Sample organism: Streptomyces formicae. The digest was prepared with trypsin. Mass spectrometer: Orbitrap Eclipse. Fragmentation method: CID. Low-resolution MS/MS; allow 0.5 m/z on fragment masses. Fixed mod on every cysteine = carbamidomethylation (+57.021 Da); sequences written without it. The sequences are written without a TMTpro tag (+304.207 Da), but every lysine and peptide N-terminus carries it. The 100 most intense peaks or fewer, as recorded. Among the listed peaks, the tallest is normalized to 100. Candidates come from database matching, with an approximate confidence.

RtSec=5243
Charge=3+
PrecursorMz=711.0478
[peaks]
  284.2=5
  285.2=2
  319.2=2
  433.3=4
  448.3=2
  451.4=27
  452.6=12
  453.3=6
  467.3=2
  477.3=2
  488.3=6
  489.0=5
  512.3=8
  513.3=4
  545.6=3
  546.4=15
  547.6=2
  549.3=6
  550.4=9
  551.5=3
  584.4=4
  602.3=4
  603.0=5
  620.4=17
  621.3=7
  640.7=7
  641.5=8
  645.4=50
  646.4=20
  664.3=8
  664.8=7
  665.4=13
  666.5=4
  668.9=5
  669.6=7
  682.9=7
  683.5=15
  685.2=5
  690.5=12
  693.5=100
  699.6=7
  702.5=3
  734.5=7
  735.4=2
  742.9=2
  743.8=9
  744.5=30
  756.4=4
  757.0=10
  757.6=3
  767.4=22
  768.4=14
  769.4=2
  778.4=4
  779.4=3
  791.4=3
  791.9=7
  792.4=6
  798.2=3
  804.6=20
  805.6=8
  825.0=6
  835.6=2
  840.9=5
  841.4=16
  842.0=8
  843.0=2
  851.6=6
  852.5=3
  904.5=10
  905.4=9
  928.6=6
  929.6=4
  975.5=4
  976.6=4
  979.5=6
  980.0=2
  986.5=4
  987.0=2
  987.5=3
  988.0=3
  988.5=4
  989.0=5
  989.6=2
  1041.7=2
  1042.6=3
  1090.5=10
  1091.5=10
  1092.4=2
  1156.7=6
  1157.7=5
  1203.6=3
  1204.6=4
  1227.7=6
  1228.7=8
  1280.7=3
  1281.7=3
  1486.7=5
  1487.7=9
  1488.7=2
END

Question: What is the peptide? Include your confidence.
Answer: QLVPWIDAHFATSGER - very strong

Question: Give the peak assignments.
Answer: 448.3 [y4], 549.3 [y5], 620.4 [y6], 767.4 [y7], 904.5 [y8], 975.5 [y9], 488.3 [y9²⁺], 1090.5 [y10], 1203.6 [y11], 1486.7 [y13], 743.8 [y13²⁺], 433.3 [b1], 546.4 [b2], 645.4 [b3], 928.6 [b5], 1041.7 [b6], 1156.7 [b7], 1227.7 [b8], 682.9 [b9²⁺], 547.6 [b2 13C], 621.3 [y6 13C], 646.4 [b3 13C], 768.4 [y7 13C], 929.6 [b5 13C], 1157.7 [b7 13C]

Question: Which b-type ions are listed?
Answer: b1, b2, b3, b5, b6, b7, b8 and b9.

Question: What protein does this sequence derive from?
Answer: Putative secreted protein (KY5_0677, A0A291Q2H6), residues 184 to 199.

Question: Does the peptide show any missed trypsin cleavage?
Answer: Missed cleavages: none.

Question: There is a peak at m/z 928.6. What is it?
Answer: That peak, m/z 928.6, is b5: the first 5 residues (QLVPW), charge 1+.